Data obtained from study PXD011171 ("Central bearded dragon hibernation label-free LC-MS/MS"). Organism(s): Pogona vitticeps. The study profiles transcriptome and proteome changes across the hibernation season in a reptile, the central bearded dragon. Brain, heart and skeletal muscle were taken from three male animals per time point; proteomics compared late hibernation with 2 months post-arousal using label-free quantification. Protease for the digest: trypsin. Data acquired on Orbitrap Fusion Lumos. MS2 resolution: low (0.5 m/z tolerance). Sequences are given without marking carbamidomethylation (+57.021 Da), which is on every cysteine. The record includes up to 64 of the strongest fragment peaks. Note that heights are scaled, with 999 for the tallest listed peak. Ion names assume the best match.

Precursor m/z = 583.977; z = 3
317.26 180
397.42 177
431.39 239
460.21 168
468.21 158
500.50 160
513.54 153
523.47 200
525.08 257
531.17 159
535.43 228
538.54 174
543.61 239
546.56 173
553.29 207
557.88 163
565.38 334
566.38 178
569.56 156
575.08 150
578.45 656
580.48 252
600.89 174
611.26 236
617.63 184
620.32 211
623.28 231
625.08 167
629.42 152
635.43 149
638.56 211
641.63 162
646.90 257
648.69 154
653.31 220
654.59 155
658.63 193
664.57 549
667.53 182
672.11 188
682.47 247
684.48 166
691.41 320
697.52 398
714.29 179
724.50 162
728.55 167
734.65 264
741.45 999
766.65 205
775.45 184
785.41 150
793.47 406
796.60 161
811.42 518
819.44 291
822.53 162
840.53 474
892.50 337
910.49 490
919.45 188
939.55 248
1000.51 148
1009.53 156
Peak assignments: [(317.26, "y3+"), (431.39, "y4+"), (578.45, "y5+"), (741.45, "y6+"), (840.53, "y7+"), (939.55, "y8+"), (641.63, "y11++"), (682.47, "b6+"), (811.42, "b7+"), (910.49, "b8+"), (1009.53, "b9+"), (565.38, "b5-H2O+"), (793.47, "b7-H2O+"), (892.50, "b8-H2O+")]
Peptide call: EKNPNVEVVYFNKGL
ID confidence: firm, 99%
Modified residues: none | Formula: C80H124N20O24 | Calculated monoisotopic mass: 1748.9097 Da | Matched intensity: 35% | Backbone bonds with an ion: 8 of 14 | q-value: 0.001 | Observed mass: 1748.909 Da | Residues the ladder does not order: E1-P4, N5-V6, K13-L15